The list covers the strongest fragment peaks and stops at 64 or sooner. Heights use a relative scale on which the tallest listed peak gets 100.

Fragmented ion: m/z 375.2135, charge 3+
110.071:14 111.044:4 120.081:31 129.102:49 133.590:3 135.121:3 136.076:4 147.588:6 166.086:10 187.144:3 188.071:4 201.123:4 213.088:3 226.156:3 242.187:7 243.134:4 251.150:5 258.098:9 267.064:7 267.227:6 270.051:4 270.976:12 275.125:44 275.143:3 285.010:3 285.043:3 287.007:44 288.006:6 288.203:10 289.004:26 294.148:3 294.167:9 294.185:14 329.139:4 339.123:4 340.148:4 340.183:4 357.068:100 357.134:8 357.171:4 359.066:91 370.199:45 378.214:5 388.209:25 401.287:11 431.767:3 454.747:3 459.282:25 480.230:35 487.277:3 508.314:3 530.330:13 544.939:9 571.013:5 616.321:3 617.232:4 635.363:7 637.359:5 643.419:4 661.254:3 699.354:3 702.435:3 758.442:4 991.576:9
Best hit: HHLVETLKF
Estimated probability: 0.99
PTMs: none | Precursor error: +0.1 ppm | Matched intensity: 28% | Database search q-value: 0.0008 | Source protein: Glutathione hydrolase 5 proenzyme (GGT5, P36269) | Location: 320-328 | Measured neutral mass: 1122.619 Da | Order taken from the database: T6-L7
Peak identities:
110.07	immonium H
120.08	immonium F
166.09	y1+
275.13	b2+
294.19	y2+
370.20	b3-H2O+
388.21	b3+
459.28	a4+
487.28	b4+
508.31	y4+
616.32	b5+
637.36	y5+
699.35	b6-H2O+
Probably co-isolated: RHADLEIRL [z=3] - y2+ 288.20, b2+ 294.17, y3+ 401.29, b4+ 480.23, y4+ 530.33, y5+ 643.42, y6+ 758.44

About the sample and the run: The sample analysed here came from Homo sapiens. The sample: material: primary tumor tissue (colon); clinical group: colorectal adenocarcinoma; extract: HLA class I peptides (W6/32 immunoprecipitation). Enzyme: none (no digestion step). Note that the instrument was Orbitrap Ascend.